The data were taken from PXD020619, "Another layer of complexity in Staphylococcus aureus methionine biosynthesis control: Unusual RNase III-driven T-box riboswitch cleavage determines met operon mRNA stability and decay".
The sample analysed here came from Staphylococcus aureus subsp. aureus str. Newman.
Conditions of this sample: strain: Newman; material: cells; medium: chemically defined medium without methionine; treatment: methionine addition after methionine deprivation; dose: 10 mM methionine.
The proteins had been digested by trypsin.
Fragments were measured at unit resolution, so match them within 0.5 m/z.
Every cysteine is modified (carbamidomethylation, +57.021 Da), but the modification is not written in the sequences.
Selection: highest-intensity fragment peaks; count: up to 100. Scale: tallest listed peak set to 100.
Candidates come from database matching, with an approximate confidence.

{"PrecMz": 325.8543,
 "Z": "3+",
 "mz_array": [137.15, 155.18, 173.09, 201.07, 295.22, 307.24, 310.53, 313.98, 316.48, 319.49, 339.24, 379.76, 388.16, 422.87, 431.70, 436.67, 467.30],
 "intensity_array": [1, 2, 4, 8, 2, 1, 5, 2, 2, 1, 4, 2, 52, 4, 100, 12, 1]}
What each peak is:
ion	m/z
y3 +PGR(+10)	339.24
y6++ +WNK(+8)	388.16
y7++ +S	431.70
b2 +IS	201.07
y7-H2O++	422.87
a2	173.09
Top candidate: ISWNK(+8)PGR(+10)
Posterior probability: 0.99
Modified residues: a heavy SILAC label on K5 and a heavy SILAC label on R8 | Chemical formula: C31[13C]12H68N8[15N]6O11 | Explained intensity: 85% | Bonds covered: 3 of 7 | Protein match: Methionyl-tRNA formyltransferase (fmt, A6QGB6) | Observed mass: 974.541 Da